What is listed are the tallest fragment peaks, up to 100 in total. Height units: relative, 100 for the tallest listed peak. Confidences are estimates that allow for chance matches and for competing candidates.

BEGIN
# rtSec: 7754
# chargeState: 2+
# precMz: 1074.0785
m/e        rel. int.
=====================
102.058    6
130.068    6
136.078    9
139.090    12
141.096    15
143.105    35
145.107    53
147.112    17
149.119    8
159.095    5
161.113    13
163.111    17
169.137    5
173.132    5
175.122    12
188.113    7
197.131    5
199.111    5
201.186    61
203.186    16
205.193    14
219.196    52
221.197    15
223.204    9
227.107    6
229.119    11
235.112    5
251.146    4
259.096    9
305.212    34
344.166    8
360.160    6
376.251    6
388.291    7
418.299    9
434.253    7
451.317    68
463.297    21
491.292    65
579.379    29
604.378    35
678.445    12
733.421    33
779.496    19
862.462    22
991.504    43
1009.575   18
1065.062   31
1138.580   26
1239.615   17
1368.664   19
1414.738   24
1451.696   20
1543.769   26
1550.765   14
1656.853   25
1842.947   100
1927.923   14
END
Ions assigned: y1 +K(+304.21) 451.317; y2 +Q 579.379; y3 +V 678.445; y4 +T 779.496; y6 +TE 1009.575; y9 +EEF 1414.738; y10 +E 1543.769; y11 +L 1656.853; b1 +(+304.21)-W 491.292; b2 +L 604.378; b3 +E 733.421; b4 +E 862.462; b5 +E 991.504; b6 +F 1138.580; b7 +T 1239.615; b8 +E 1368.664; b9-H2O 1451.696; b10-H2O 1550.765; a1 463.297; precursor-H2O²⁺ 1065.062; Imm-W 159.095; tag ion 305.212
Rank 1: (+304.21)-WLEEEFTETVQK(+304.21)
Conf.: secure
Modified residues: an iTRAQ 8-plex tag on the N-terminus and an iTRAQ 8-plex tag on K12; Theoretical neutral mass: 2146.1408 Da; Precursor mass error: +0.8 ppm; Backbone bonds with an ion: 11 of 11; Observed mass: 2146.142 Da

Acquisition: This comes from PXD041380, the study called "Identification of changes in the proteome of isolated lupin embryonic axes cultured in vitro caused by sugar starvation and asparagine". Species in the dataset: Lupinus albus and Lupinus mutabilis. Experimental condition: material: embryonic axes; time: 96 h in vitro culture; medium: Heller medium. Enzymatic digestion was performed using trypsin. Note that the instrument was Q Exactive.